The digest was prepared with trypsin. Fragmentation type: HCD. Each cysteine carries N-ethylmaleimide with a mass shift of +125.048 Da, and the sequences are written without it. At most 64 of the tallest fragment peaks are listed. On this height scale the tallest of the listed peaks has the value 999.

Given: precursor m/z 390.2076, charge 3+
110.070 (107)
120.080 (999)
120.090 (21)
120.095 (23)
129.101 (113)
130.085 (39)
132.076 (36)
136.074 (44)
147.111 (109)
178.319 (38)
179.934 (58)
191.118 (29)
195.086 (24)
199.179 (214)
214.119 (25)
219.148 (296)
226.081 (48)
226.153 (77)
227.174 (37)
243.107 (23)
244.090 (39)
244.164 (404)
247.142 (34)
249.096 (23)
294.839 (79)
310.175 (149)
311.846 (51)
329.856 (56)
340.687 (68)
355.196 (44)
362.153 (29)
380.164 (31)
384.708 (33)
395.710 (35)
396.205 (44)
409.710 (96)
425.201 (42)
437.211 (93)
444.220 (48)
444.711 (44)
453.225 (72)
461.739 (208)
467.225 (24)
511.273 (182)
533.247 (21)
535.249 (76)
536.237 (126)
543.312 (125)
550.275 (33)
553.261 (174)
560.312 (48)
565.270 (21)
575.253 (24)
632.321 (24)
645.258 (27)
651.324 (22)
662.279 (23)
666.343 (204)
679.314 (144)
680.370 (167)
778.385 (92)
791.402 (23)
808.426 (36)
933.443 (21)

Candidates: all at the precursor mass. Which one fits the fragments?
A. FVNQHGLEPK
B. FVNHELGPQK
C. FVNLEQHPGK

A = FVNQHGLEPK. Counting the matched b and y ions gives 9 for A, 5 for B and 5 for C.

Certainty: 0.99
Marked peaks: 120.080 is imm(F), 244.164 is y2, 219.148 is a2, 461.739 is y8(2+), 511.273 is y9(2+), 680.370 is y6, 543.312 is y5, 129.101 is y1-H2O, 147.111 is y1, 110.070 is imm(H), 437.211 is HGLE internal, 778.385 is b7-H2O, 226.153 is y2-H2O, 453.225 is y8-NH3(2+), 340.687 is y6(2+), 396.205 is y7-NH3(2+), 355.196 is y3-H2O, 130.085 is y1-NH3, 808.426 is y7, 395.710 is y7-H2O(2+), 247.142 is b2, 380.164 is NQH internal, 214.119 is VN internal, 195.086 is HG internal, 243.107 is NQ internal, 791.402 is y7-NH3